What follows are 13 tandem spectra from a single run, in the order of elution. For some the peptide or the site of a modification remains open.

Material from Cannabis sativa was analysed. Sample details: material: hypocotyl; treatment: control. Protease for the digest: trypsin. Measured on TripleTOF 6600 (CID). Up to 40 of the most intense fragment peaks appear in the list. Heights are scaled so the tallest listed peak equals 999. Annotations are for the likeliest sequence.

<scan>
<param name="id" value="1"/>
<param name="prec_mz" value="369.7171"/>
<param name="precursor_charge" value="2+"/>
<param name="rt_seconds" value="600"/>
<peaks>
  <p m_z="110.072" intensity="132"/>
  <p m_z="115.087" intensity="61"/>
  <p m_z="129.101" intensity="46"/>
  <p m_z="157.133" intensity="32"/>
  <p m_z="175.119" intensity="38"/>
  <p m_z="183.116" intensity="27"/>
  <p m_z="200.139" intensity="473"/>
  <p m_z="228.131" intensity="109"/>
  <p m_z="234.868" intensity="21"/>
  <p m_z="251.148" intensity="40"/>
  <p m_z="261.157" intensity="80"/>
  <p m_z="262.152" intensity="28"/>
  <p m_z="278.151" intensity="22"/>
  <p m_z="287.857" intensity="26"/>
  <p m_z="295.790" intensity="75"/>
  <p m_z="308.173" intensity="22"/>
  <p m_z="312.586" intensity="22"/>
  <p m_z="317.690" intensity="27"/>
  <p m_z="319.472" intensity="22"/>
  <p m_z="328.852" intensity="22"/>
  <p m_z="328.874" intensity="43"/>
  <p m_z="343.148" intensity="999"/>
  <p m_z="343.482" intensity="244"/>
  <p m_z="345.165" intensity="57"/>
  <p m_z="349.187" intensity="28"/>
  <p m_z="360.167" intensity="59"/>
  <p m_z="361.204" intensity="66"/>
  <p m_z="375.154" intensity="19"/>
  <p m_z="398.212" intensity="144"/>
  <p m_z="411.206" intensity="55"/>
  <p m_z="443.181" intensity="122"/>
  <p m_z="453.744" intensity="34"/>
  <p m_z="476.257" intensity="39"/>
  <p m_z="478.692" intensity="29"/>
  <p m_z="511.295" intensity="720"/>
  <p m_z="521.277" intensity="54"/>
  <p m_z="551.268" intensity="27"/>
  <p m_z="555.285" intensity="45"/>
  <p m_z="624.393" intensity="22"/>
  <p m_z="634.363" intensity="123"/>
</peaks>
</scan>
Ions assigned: 110.072 = imm(H); 129.101 = y1-H2O; 200.139 = a2; 228.131 = b2; 251.148 = internal LH; 261.157 = y3; 361.204 = precursor-NH3++; 398.212 = y4; 511.295 = y5; 624.393 = y6
ID: NILHGGK, 0.30; alternatively NIIHGGK, 0.30
These differ only by I and L, which have the same mass.

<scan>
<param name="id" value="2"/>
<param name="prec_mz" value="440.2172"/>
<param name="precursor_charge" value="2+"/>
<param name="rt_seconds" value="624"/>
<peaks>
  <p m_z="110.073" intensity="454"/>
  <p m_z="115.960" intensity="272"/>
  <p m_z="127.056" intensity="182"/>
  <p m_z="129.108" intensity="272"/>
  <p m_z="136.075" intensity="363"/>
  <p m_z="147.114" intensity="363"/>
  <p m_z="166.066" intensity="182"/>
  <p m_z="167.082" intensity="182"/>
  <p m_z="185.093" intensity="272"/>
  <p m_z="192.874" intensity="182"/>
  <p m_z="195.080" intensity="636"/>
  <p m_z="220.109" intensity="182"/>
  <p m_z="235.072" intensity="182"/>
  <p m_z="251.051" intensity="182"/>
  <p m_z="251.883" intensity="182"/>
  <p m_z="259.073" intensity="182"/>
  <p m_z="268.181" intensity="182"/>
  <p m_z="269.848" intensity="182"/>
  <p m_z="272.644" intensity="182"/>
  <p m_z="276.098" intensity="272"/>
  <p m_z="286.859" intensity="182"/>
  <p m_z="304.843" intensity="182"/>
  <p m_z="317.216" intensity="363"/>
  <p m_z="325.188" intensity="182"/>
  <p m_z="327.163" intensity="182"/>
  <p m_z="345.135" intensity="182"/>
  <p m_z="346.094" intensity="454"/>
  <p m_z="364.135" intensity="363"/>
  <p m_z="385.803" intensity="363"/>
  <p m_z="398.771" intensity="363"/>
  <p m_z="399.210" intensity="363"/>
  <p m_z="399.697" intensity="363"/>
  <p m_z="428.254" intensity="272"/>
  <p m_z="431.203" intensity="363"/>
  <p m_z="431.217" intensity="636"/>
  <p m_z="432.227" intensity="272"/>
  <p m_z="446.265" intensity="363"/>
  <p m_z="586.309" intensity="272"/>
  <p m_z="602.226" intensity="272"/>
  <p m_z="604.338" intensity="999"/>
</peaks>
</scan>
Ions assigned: 147.114 = y1; 259.073 = b2-NH3; 276.098 = b2; 317.216 = y3; 428.254 = y4-H2O; 431.217 = precursor-H2O++; 446.265 = y4; 586.309 = y6-H2O; 602.226 = b6-H2O; 604.338 = y6
ID: QM[Oxidation]SAEGIK, 0.50

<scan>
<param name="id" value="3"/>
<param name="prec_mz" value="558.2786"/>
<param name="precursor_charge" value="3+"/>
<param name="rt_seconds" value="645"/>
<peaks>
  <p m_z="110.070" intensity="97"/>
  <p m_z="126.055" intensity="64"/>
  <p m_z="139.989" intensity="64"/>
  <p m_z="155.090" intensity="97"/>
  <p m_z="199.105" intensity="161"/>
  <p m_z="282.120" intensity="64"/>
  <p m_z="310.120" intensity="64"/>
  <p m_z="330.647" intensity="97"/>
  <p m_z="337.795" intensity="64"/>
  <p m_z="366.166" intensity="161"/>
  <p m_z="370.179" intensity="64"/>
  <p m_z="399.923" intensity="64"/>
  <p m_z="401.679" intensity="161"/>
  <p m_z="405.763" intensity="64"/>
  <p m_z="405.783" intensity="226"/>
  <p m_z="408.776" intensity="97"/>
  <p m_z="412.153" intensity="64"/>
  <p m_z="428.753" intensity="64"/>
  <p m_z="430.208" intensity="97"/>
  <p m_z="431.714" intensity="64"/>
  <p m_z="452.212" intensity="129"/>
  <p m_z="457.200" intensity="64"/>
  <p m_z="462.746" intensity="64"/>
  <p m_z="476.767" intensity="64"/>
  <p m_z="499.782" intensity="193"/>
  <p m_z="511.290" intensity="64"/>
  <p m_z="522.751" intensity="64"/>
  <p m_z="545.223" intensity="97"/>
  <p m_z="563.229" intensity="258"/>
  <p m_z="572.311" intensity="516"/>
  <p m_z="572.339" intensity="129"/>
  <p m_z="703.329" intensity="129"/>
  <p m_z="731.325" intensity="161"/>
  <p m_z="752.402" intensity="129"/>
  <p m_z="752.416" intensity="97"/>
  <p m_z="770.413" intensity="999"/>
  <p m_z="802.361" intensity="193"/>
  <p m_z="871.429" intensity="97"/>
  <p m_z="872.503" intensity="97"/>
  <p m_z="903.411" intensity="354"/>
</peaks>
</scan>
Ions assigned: 110.070 = imm(H); 282.120 = b6++; 330.647 = b7++; 366.166 = b8++; 401.679 = b9++; 452.212 = b10++; 462.746 = y10-H2O++; 545.223 = b6-H2O; 563.229 = b6; 572.311 = y6; 703.329 = a8; 731.325 = b8; 752.402 = y8-H2O; 770.413 = y8; 802.361 = b9; 903.411 = b10
ID: HHSSGGPAATPTPTAGAR, 0.90
Precursor mass error: +3.7 ppm
Order not fixed by the main ion series: H1-G6, P11-T12, P13-R18

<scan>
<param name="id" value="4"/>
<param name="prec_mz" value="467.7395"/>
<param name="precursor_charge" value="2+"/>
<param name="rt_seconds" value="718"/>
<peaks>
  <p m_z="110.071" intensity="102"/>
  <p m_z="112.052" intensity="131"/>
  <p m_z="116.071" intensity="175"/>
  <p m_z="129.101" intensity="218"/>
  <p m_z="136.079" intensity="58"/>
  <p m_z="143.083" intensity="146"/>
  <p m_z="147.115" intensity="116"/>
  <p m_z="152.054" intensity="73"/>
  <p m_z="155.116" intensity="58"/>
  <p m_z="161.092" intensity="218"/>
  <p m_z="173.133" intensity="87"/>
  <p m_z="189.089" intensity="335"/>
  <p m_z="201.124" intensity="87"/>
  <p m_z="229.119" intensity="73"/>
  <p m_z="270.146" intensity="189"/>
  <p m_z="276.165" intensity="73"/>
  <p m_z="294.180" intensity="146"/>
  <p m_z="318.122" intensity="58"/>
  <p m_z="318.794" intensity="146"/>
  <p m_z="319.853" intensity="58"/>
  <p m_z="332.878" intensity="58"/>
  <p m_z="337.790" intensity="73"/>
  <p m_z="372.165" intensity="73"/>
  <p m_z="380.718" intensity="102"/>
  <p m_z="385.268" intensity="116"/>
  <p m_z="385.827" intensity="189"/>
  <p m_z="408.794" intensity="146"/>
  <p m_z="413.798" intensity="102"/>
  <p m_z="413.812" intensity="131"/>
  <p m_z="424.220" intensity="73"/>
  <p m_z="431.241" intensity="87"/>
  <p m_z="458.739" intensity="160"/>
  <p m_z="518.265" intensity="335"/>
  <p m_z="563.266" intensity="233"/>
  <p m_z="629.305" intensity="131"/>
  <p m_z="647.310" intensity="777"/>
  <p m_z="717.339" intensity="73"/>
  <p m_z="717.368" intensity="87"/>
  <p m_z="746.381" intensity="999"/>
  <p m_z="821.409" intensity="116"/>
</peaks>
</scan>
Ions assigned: 110.071 = imm(H); 129.101 = y1-H2O; 147.115 = y1; 161.092 = a2; 189.089 = b2; 201.124 = internal TV; 229.119 = internal VE; 270.146 = b3-H2O; 294.180 = y2; 372.165 = internal SHF; 424.220 = y7++; 431.241 = y3; 518.265 = y4; 629.305 = y5-H2O; 647.310 = y5; 746.381 = y6
ID: STVESHFK, 0.99
Precursor mass error: +9.5 ppm
Order not fixed by the main ion series: none

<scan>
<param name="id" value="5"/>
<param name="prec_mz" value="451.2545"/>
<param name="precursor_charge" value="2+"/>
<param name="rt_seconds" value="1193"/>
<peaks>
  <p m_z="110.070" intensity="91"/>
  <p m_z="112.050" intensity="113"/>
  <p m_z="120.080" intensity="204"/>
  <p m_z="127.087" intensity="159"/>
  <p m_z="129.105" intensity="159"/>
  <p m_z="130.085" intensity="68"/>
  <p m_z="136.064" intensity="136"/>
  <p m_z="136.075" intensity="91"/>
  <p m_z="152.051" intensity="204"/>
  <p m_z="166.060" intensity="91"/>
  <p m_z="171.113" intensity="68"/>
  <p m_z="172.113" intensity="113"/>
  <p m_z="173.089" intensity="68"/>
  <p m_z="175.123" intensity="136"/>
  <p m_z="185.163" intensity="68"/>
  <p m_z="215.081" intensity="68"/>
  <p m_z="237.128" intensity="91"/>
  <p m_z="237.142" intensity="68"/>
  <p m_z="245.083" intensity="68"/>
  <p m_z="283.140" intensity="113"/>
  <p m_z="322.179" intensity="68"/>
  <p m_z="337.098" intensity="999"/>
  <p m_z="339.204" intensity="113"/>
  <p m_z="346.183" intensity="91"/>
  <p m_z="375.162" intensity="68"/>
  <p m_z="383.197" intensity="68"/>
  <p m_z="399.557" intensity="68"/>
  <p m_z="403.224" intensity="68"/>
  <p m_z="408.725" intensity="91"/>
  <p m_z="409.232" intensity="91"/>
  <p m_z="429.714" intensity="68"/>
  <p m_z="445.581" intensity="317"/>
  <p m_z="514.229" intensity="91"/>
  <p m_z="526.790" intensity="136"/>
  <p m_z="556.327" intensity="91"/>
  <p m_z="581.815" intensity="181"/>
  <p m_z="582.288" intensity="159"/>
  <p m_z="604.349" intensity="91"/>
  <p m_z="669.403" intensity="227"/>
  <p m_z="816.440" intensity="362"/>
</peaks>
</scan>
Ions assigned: 215.081 = b2-H2O; 346.183 = b3; 556.327 = y5; 669.403 = y6
ID: MTIVANPR, 0.35

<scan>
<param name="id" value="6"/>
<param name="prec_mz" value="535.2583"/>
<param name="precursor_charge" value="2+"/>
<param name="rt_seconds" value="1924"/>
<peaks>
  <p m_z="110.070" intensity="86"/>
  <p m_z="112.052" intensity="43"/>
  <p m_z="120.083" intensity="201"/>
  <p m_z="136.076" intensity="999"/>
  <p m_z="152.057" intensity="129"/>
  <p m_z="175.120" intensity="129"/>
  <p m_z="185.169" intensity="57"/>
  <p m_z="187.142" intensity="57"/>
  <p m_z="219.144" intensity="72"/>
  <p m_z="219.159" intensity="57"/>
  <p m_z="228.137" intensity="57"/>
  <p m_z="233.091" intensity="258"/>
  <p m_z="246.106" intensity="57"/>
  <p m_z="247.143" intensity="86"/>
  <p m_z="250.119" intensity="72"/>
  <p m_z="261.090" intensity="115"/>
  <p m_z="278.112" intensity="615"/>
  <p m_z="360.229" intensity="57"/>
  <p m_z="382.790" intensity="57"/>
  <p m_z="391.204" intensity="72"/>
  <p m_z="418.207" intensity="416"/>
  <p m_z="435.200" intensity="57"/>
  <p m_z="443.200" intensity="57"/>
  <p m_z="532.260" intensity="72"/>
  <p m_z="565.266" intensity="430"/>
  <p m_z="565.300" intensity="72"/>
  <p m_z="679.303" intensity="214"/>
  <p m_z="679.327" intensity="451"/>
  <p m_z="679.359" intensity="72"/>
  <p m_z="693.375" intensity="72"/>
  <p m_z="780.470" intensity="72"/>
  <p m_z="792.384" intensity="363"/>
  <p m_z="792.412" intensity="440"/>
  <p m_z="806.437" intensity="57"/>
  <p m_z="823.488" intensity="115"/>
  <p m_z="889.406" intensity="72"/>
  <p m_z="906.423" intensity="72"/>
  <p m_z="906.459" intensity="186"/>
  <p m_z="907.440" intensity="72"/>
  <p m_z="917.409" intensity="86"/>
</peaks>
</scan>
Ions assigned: 120.083 = imm(F); 136.076 = imm(Y); 175.120 = y1; 228.137 = internal NL; 250.119 = a2; 261.090 = b2-NH3; 278.112 = b2; 391.204 = b3; 418.207 = y4; 565.266 = y5; 679.327 = y6; 792.412 = y7; 889.406 = y8-NH3; 906.459 = y8
ID: YNLNFGGER, 0.99
Precursor mass error: +3.0 ppm
Order not fixed by the main ion series: G6-E8

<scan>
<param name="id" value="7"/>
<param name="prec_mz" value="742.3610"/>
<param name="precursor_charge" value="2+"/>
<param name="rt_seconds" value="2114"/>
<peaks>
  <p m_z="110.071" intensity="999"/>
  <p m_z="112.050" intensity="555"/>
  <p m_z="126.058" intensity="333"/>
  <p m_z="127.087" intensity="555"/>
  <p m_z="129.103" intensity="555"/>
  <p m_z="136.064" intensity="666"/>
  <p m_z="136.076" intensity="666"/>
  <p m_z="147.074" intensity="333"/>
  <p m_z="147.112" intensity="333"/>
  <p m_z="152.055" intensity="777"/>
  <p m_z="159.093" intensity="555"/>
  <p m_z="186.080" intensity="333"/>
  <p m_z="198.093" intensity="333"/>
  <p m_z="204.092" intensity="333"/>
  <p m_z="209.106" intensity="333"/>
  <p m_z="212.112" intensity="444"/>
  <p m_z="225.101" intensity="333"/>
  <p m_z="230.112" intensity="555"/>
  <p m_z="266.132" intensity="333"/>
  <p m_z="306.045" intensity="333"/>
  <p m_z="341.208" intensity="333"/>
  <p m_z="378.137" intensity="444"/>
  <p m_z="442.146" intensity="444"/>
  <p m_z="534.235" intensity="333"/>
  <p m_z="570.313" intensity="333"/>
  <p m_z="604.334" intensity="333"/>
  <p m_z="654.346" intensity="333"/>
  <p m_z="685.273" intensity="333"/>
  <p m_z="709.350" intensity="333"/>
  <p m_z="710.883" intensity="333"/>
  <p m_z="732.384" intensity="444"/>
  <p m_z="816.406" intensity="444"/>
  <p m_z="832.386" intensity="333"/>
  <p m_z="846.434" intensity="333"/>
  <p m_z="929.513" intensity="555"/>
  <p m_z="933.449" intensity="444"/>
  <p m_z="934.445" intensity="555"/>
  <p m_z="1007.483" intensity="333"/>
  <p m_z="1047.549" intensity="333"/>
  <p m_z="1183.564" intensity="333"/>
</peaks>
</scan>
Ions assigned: 110.071 = imm(H); 129.103 = y1-H2O; 147.112 = y1; 442.146 = b3; 816.406 = y9; 929.513 = y10; 1183.564 = b11
ID: [Acetyl]-M[Oxidation]DHLLSNISGGPGK, 0.40

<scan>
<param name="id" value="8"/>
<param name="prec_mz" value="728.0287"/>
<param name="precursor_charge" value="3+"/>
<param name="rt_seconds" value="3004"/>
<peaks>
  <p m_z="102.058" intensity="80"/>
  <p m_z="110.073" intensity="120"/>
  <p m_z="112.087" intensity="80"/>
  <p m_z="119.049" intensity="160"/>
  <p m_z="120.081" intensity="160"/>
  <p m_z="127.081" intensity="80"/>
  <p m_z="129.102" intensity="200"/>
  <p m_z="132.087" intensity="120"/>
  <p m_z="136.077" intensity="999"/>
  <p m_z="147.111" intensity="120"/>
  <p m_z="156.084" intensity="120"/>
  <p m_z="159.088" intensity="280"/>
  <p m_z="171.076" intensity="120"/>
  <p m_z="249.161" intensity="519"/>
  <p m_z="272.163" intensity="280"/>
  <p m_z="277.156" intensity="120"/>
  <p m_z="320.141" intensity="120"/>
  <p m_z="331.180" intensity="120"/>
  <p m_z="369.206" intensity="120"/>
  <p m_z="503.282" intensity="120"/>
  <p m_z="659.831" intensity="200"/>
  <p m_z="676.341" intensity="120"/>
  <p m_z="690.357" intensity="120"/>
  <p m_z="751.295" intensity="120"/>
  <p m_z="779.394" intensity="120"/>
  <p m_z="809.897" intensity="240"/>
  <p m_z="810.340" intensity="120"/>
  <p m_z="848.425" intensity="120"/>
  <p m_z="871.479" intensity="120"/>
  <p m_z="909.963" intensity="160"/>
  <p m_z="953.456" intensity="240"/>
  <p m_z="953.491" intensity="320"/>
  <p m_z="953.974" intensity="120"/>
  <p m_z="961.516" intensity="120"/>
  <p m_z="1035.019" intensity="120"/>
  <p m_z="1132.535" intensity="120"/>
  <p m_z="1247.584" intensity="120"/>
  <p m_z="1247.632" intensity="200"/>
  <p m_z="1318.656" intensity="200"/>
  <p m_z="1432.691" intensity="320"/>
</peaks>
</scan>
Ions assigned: 112.087 = imm(R-NH3); 129.102 = y1-H2O; 136.077 = imm(Y); 147.111 = y1; 249.161 = a2; 277.156 = b2; 503.282 = y5; 659.831 = y12++; 809.897 = y14++; 909.963 = y16++; 953.456 = y17++; 953.974 = b17++; 1247.584 = y11; 1318.656 = y12; 1432.691 = y13
ID: IYSSLWNADDWATRGGLEK, 0.90
Precursor mass error: +7.0 ppm
Order not fixed by the main ion series: I1-Y2, S4-L5, D9-R14, G15-L17

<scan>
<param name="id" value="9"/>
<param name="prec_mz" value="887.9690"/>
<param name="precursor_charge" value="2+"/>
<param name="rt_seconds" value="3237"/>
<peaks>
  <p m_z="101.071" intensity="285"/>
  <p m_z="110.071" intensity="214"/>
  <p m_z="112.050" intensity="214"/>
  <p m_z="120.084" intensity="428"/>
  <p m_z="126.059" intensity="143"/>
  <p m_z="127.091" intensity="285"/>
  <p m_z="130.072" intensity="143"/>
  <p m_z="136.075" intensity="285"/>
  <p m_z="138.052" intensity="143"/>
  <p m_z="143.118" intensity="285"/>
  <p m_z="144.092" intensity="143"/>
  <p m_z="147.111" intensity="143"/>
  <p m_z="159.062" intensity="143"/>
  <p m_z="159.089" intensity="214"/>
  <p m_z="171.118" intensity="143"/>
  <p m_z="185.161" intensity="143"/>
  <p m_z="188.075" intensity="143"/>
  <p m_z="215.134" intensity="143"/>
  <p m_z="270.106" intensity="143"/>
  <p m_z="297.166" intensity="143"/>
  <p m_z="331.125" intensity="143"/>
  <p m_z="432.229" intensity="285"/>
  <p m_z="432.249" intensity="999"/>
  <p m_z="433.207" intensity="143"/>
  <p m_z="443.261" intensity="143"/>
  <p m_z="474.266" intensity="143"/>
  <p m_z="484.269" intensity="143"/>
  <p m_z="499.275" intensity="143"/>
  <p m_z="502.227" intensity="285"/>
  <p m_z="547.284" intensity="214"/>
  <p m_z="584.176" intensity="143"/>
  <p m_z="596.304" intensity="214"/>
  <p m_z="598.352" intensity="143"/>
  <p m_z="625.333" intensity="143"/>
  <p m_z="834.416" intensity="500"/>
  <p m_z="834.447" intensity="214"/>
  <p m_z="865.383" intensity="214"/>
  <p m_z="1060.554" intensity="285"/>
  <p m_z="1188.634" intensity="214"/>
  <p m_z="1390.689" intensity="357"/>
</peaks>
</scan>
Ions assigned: 101.071 = imm(Q); 143.118 = a2; 147.111 = y1; 159.089 = imm(W); 331.125 = internal SDQ; 432.249 = y4; 1060.554 = y9; 1188.634 = y10; 1390.689 = y12
ID: GILTSDQLLWTDPSTK, 0.90
Precursor mass error: +4.8 ppm
Order not fixed by the main ion series: G1-T4, S5-D6, L8-D12, P13-T15

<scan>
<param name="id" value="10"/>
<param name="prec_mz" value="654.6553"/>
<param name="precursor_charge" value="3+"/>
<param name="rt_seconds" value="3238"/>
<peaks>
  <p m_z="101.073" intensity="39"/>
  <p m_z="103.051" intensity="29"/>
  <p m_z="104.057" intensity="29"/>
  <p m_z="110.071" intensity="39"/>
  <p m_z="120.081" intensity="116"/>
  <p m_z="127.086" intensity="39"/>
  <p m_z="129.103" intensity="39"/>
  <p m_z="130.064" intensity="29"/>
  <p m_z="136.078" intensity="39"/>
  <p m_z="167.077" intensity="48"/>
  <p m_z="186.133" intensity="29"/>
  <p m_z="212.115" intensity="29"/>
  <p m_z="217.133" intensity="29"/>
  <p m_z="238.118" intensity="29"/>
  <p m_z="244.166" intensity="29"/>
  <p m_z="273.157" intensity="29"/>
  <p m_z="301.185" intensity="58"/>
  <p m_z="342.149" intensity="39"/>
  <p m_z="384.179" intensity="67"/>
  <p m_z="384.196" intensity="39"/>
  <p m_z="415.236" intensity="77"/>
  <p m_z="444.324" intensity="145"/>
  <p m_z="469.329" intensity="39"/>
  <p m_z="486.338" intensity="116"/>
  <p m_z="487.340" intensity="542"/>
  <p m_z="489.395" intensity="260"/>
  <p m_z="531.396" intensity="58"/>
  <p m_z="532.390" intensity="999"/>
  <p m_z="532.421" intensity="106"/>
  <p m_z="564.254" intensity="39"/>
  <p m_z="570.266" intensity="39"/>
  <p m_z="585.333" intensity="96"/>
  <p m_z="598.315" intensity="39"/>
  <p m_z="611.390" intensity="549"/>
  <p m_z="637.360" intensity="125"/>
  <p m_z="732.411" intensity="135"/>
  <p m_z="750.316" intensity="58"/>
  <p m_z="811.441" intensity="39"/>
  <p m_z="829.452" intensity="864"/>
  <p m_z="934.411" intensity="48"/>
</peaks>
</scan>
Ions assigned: 101.073 = imm(Q); 120.081 = imm(F); 129.103 = y1-H2O; 244.166 = y2; 301.185 = y3; 415.236 = y8++; 564.254 = b5; 585.333 = y6; 598.315 = y12-NH3++; 732.411 = y7; 750.316 = b7; 829.452 = y8; 934.411 = b9
ID: LGMFDGEPSAQPFGNLGPK, 0.90
Precursor mass error: +4.5 ppm
Order not fixed by the main ion series: L1-D5, G6-E7, P8-S9, A10-Q11, G14-L16, P18-K19

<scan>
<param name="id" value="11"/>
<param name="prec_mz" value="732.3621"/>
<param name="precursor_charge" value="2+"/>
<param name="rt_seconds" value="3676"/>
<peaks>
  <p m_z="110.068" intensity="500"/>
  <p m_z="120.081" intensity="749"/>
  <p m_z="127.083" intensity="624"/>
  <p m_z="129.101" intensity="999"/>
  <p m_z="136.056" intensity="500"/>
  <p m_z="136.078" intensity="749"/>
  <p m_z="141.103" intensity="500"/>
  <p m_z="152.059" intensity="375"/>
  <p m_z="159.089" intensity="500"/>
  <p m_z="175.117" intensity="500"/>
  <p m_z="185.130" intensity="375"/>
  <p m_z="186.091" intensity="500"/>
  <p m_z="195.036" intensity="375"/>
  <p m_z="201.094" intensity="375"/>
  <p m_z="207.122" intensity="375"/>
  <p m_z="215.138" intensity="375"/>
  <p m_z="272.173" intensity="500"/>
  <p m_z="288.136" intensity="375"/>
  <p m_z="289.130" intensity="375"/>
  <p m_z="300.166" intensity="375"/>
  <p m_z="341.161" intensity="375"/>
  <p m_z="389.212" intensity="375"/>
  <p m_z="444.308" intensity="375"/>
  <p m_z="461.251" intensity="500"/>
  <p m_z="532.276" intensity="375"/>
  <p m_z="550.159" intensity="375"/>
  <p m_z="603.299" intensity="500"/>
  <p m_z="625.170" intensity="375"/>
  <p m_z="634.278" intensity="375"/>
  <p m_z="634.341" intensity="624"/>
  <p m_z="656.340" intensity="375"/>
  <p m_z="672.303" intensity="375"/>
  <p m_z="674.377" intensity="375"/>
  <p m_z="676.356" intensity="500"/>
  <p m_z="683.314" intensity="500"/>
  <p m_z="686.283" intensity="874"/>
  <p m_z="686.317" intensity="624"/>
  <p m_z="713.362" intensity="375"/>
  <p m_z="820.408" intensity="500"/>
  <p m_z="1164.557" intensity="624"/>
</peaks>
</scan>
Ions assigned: 120.081 = imm(F); 129.101 = y1-H2O; 159.089 = imm(W); 272.173 = a2; 300.166 = b2; 341.161 = internal WPG; 634.341 = y5; 820.408 = y6; 1164.557 = y9
ID: IWTENWPGWFK, 0.90
Precursor mass error: +4.3 ppm
Order not fixed by the main ion series: I1-W2, T3-N5, P7-K11

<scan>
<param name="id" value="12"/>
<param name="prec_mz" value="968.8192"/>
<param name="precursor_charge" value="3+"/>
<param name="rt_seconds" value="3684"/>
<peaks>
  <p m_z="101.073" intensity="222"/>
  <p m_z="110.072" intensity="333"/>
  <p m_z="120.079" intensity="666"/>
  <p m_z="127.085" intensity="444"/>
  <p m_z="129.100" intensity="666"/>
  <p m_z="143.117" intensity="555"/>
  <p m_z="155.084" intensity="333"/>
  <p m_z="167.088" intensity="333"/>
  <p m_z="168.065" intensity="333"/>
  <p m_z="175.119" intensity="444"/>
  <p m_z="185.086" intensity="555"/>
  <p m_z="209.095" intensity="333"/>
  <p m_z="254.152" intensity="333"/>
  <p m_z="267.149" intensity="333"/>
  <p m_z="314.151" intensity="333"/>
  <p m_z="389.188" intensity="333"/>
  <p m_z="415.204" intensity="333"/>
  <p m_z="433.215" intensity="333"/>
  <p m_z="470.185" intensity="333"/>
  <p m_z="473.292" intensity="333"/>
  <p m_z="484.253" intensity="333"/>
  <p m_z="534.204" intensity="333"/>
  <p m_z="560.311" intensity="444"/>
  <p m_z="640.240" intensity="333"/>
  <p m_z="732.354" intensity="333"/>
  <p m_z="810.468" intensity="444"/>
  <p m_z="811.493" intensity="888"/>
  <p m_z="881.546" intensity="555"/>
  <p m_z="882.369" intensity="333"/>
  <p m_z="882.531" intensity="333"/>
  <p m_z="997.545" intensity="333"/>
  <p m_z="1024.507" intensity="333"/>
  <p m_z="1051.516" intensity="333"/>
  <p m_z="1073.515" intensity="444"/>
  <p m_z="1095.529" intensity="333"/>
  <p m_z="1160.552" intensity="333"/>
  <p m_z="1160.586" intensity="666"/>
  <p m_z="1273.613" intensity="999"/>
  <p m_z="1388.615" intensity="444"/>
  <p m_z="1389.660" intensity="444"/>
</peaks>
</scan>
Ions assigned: 110.072 = imm(H); 120.079 = imm(F); 143.117 = a2; 175.119 = y1; 473.292 = y5; 560.311 = y6; 1051.516 = y20++; 1073.515 = y10; 1160.552 = y11; 1273.613 = y12
ID: GILPSFTSPDSLTSIDLSDNHFSGGLAR, 0.90
Precursor mass error: +1.9 ppm
Protein: Leucine-rich repeat-containing N-terminal plant-type domain-containing protein (F8388_021072, A0A7J6FRS4)
Order not fixed by the main ion series: G1-S8, P9-D16, D19-F22, G24-A27

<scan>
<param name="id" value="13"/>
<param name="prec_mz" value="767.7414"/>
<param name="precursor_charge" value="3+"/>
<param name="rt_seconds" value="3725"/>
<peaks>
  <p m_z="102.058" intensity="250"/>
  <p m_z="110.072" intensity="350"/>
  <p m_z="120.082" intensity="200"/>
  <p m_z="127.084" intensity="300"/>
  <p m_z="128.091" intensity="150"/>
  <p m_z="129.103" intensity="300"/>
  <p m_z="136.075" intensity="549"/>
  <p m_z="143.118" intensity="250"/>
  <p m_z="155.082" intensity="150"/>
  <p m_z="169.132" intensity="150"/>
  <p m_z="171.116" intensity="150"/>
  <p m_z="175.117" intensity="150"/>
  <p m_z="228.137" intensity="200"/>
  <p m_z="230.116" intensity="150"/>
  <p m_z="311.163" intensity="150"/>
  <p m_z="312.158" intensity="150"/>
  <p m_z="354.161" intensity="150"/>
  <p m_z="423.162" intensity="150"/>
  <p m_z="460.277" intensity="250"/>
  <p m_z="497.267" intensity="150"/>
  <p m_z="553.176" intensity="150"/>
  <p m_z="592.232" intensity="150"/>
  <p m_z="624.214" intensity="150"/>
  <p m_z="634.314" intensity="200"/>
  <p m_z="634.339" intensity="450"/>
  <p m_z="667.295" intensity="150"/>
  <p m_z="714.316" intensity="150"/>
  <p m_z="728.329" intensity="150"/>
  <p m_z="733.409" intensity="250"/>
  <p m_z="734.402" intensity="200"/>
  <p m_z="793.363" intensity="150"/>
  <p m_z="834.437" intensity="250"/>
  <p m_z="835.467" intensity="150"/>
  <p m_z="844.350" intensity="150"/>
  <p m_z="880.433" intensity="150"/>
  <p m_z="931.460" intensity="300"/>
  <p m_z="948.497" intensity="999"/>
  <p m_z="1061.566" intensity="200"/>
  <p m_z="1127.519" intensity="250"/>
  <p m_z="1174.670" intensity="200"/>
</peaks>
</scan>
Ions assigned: 143.118 = a2; 171.116 = b2; 175.117 = y1; 634.339 = y5; 733.409 = y6; 834.437 = y7; 931.460 = y8-NH3; 948.497 = y8; 1061.566 = y9; 1127.519 = b11; 1174.670 = y10
ID: GLLSENDVNNALINTVTVQMR, 0.90
Precursor mass error: +10.0 ppm
Order not fixed by the main ion series: G1-L2, L3-A11, T17-M20